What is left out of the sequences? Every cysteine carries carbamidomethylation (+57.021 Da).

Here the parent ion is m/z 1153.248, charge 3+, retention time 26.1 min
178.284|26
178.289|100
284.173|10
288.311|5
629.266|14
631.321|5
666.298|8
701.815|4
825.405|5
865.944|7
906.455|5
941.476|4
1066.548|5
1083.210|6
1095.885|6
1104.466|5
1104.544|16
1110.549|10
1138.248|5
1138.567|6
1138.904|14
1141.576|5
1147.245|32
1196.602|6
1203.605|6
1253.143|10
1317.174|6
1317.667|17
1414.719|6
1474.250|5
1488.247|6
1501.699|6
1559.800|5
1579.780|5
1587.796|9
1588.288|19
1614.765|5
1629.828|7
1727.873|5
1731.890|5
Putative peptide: GRDANDTGSTEVQVALLTAQINHLQGHFAEHK
Estimated probability: 0.90
Molecular formula: C147H233N47O50
Backbone bonds with an ion: 13 of 31
Source protein: Small ribosomal subunit protein uS15 (rpsO, Q8X9M2)
Species: Escherichia coli
Precursor neutral mass: 3456.722 Da
Specificity: one end was not made by the enzyme
What each peak is:
1147.245: prec-H2O^3+
1588.288: b30^2+ iso1
1317.667: b25^2+ iso1
629.266: b6
284.173: y2
1253.143: b24^2+
1587.796: b30^2+
666.298: b13^2+
865.944: y15^2+
1629.828: y14
1501.699: b15
1317.174: b25^2+
1203.605: y10
1196.602: b23^2+
906.455: b18-NH3^2+
825.405: y7
631.321: y5
1066.548: y9
1614.765: b16
1104.466: b11
1727.873: b17
941.476: b19-H2O^2+

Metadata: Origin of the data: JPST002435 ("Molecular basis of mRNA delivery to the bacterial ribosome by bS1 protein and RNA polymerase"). Biological source: Escherichia coli. Conditions of this sample: fraction: peptide SEC fraction 6. enzyme=trypsin. The fragmentation method was HCD, and the measurements were made on Orbitrap Fusion Lumos.